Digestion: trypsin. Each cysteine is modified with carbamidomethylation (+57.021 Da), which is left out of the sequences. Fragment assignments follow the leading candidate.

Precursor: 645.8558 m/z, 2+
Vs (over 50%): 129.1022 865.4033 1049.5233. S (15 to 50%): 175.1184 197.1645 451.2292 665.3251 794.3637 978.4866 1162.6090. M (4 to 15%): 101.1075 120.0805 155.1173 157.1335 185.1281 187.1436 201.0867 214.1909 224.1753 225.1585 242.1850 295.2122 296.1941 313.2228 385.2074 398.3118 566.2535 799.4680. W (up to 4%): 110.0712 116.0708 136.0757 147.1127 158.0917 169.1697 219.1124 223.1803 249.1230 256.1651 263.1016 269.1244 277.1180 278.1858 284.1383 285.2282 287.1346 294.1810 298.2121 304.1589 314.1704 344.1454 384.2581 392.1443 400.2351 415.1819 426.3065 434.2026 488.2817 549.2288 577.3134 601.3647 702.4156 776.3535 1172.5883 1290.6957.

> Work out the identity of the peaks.
175.12,y1 +R
304.16,y2 +E
451.23,y3 +F
566.25,y4 +D
665.33,y5 +V
794.36,y6 +E
865.40,y7 +A
978.49,y8 +I
1049.52,y9 +A
1162.61,y10 +L
242.19,b2 +KL
313.22,b3 +A
426.31,b4 +I
158.09,y1-NH3
287.13,y2-NH3
434.20,y3-NH3
549.23,y4-NH3
776.35,y6-H2O
224.18,b2-H2O
225.16,b2-NH3
295.21,b3-H2O
296.19,b3-NH3
101.11,a1
214.19,a2
285.23,a3
398.31,a4
1290.70,parent
157.13,int(LA-CO)
185.13,int(LA)
201.09,int(AE)
249.12,int(FE-CO)
256.17,int(AIA)
263.10,int(DF)
277.12,int(FE)
298.21,int(LAI)
314.17,int(IAE)
344.15,int(EVD)
385.21,int(AIAE)
392.14,int(DFE)
415.18,int(AEVD)
120.08,immonium F

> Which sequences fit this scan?
KLAIAEVDFER, probability 99%

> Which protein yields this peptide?
Tropomyosin-1 (P42637), residues 168 to 178; number of other genes with the same peptide: 2.

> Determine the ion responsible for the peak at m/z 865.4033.
m/z 865.4033 is labelled y7, which refers to the last 7 residues (AEVDFER), charge 1+.